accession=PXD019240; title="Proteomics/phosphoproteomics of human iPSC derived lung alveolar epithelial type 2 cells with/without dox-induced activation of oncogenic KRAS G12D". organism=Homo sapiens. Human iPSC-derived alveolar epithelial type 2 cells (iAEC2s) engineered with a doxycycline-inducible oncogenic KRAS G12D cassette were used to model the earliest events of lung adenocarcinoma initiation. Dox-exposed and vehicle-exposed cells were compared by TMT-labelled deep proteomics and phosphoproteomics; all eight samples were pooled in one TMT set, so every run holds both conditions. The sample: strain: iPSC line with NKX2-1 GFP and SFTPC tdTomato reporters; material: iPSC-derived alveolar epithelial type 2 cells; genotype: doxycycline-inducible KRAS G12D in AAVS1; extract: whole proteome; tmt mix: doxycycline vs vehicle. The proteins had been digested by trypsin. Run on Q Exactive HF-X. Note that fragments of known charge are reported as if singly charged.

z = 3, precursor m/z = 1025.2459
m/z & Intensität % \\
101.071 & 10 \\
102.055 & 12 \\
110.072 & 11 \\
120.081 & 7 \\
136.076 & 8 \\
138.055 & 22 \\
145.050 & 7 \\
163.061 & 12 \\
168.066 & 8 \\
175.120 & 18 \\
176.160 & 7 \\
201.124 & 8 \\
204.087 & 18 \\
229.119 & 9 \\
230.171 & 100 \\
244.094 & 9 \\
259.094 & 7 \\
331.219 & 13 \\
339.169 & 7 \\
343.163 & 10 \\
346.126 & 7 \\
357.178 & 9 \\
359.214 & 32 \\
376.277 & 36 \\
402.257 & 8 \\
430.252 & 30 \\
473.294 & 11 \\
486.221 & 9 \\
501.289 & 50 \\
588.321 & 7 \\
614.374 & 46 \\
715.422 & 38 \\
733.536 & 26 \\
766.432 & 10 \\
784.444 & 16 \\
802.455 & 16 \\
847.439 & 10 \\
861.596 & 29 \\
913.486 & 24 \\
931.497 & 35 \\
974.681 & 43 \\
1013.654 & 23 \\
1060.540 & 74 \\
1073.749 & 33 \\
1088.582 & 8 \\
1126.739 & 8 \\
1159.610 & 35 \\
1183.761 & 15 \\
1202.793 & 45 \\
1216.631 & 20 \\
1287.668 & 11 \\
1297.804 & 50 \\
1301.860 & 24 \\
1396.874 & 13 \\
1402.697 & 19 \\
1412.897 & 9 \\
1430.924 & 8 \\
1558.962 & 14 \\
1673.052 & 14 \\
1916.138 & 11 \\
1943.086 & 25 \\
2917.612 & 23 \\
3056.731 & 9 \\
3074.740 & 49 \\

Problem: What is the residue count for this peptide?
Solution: The peptide has 22 residues.

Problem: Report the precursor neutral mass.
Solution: (m/z − 1.00728) × 3 = 3072.716 Da.

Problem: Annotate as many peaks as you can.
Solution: y_1 = 376.28 | y_2 = 733.54 | y_3 = 861.60 | y_4 = 974.68 | y_5 = 1073.75 | y_6 = 1202.79 | y_7 = 1301.86 | y_9 = 1558.96 | b_1 = 359.21 | b_2 = 430.25 | b_3 = 501.29 | b_4 = 614.37 | b_5 = 715.42 | b_6 = 802.46 | b_7 = 931.50 | b_8 = 1060.54 | b_9 = 1159.61 | b_10 = 1216.63 | b_11 = 1287.67 | b_12 = 1402.70 | y_8-NH3 = 1412.90 | b_6-H2O = 784.44 | b_7-H2O = 913.49 | a_1 = 331.22 | a_2 = 402.26 | a_3 = 473.29 | int(EV-CO) = 201.12 | int(EV) = 229.12 | int(GAD) = 244.09 | int(EE) = 259.09 | int(EQV-H2O) = 339.17 | int(VGAD) = 343.16 | int(SEE) = 346.13 | int(EQV) = 357.18 | int(DLEQ) = 486.22 | immonium Q = 101.07 | immonium E = 102.06 | intact tag = 230.17

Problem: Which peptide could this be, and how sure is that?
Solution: (tmt)-EAALTSEEVGADLEQVEVLQK(tmt)K(tmt)
Confidence in the match: almost certain

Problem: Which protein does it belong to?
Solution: Spectrin alpha chain, non-erythrocytic 1 (SPTAN1, Q13813), residues 1111 to 1132.

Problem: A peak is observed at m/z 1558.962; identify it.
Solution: m/z 1558.962 is labelled y_9, which refers to the last 9 residues (EQVEVLQKK), charge 1+.